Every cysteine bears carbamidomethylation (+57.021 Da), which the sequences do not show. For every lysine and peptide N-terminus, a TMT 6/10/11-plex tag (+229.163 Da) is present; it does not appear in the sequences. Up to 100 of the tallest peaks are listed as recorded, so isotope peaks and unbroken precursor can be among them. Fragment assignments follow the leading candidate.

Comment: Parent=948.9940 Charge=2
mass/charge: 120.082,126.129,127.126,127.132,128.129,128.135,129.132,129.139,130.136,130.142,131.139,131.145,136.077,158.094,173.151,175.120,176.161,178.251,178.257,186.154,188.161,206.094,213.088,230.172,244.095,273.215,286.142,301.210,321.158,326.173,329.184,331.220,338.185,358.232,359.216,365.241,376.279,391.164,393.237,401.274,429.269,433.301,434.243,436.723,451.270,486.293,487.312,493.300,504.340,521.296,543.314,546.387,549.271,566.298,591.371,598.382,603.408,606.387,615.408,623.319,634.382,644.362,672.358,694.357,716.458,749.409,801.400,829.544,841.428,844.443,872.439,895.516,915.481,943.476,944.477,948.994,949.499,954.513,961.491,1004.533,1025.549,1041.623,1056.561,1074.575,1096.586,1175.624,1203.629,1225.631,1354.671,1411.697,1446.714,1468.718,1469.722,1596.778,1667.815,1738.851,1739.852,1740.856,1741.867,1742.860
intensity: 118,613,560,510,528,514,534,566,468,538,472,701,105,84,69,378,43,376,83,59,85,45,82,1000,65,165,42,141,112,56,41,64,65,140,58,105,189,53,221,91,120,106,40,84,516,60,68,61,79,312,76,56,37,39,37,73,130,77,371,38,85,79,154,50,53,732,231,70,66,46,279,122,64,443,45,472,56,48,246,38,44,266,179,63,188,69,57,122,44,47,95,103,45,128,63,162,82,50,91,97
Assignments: y1+ +R at 175.120; y2+ +Y at 338.185; y3+ +L at 451.270; y4+ +D at 566.298; y5+ +G at 623.319; y6+ +A at 694.357; y7+ +F at 841.428; y8+ +L at 954.513; y9+ +A at 1025.549; y10+ +A at 1096.586; y11+ +E at 1225.631; y12+ +E at 1354.671; y13+ +G at 1411.697; y14+ +G at 1468.718; y16+ +GA at 1596.778; b1+ +A at 301.210; b2+ +G at 358.232; b3+ +A at 429.269; b4+ +G at 486.293; b5+ +G at 543.314; b6+ +E at 672.358; b7+ +E at 801.400; b8+ +A at 872.439; b9+ +A at 943.476; b10+ +L at 1056.561; b11+ +F at 1203.629; b14+ +AGD at 1446.714; y1-NH3+ at 158.094; y2-NH3+ at 321.158; y3-NH3+ at 434.243; y4-NH3+ at 549.271; a1+ at 273.215; a3+ at 401.274; a6+ at 644.362; a8+ at 844.443; a9+ at 915.481; precursor++ at 948.994; int. GGE at 244.095; int. GDL at 286.142; int. FAGD at 391.164; immonium F at 120.082; immonium Y at 136.077; whole tag at 230.172; tag reporter at 126.129; tag reporter at 127.126; tag reporter at 127.132; tag reporter at 128.129; tag reporter at 128.135; tag reporter at 129.132; tag reporter at 129.139; tag reporter at 130.136; tag reporter at 130.142; tag reporter at 131.139; tag reporter at 131.145; b9+ M+1 at 944.477; precursor++ M+1 at 949.499; y14+ M+1 at 1469.722
Sequence: AGAGGEEAALFAGDLYR, near certain, 99%
Mods: only the fixed ones; Formula: C81[13C]4H130N21[15N]O27; Theoretical neutral mass: 1895.9580 Da; Precursor error: +8.1 ppm; Bond coverage: 16 of 16; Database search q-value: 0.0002; Organism: Desulfitobacterium hafniense; Observed mass: 1895.973 Da

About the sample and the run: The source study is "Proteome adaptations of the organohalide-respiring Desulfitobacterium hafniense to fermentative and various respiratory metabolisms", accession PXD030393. Biological source: Desulfitobacterium hafniense DCB-2. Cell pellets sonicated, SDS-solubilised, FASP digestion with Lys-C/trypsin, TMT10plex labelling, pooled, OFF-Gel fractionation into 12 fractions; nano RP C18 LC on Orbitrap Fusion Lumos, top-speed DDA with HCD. Recorded for this sample: strain: DCB-2; material: cells; extract: OFF-Gel peptide fraction; fraction: 01. enzyme=trypsin. The mass spectrometer used was Orbitrap Fusion Lumos, with HCD as the fragmentation method.